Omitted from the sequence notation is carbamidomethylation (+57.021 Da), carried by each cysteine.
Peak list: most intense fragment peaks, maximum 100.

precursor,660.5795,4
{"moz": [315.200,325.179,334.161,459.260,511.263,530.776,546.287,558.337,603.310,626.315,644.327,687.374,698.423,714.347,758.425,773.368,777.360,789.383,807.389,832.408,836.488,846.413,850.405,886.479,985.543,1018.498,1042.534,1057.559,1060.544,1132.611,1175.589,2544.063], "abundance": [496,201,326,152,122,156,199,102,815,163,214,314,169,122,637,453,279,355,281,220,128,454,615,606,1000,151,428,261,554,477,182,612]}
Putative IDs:
1. LTGTDVGYPGGLWFDPLGW[Trp->Kynurenin]GSGSPAK (35%)
Marked peaks: 315.200 (y3); 459.260 (y5); 511.263 (int. PGGLW); 530.776 (y11++); 546.287 (y6); 603.310 (y7); 626.315 (b7-H2O); 644.327 (b7); 789.383 (b8-H2O); 807.389 (b8); 850.405 (y9); 1018.498 (b11); 1042.534 (y11-H2O); 1060.544 (y11)

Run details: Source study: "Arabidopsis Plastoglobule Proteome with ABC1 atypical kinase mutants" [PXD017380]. Species sampled: Arabidopsis thaliana. Recorded for this sample: strain: Col-0; time: 2.5 weeks growth; medium: soil, 16 hour photoperiod. Digestion was done with trypsin. Instrument of acquisition: Q Exactive.